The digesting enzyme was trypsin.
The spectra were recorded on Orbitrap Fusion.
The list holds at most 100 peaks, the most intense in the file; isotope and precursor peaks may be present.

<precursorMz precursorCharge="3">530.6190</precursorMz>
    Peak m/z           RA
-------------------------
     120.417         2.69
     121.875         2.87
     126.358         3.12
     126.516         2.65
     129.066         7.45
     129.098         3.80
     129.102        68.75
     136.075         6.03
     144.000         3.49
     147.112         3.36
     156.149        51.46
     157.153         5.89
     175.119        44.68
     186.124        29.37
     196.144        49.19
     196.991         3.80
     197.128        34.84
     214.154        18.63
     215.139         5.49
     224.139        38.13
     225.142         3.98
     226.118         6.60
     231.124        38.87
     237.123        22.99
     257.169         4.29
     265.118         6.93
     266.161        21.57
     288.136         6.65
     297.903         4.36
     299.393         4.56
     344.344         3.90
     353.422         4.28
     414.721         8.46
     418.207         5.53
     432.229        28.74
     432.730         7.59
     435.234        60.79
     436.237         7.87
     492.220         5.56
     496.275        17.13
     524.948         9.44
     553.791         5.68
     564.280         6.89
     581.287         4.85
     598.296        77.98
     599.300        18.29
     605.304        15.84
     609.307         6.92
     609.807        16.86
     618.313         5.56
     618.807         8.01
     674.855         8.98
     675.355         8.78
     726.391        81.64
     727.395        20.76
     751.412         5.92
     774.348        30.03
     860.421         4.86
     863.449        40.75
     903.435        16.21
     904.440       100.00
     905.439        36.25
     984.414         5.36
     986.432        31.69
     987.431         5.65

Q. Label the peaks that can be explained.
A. 175.119 is y_1+ | 435.234 is y_3+ | 598.296 is y_4+ | 726.391 is y_5+ | 863.449 is y_6+ | 432.229 is y_6++ | 496.275 is y_7++ | 553.791 is y_8++ | 618.313 is y_9++ | 674.855 is y_10++ | 418.207 is y_3-NH3+ | 609.307 is y_9-H2O++ | 224.139 is b_2-H2O+ | 581.287 is b_5-H2O+ | 214.154 is a_2+ | 524.948 is p-NH3+++ | 266.161 is int KH | 136.075 is immonium Y | 225.142 is b_2-H2O+ 13C | 432.730 is y_6++ 13C | 436.237 is y_3+ 13C | 599.300 is y_4+ 13C | 675.355 is y_10++ 13C | 727.395 is y_5+ 13C

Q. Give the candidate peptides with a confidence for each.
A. QLIEDKHKYPYR - 99%

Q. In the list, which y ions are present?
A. y1, y3, y4, y5, y6, y7, y8, y9 and y10.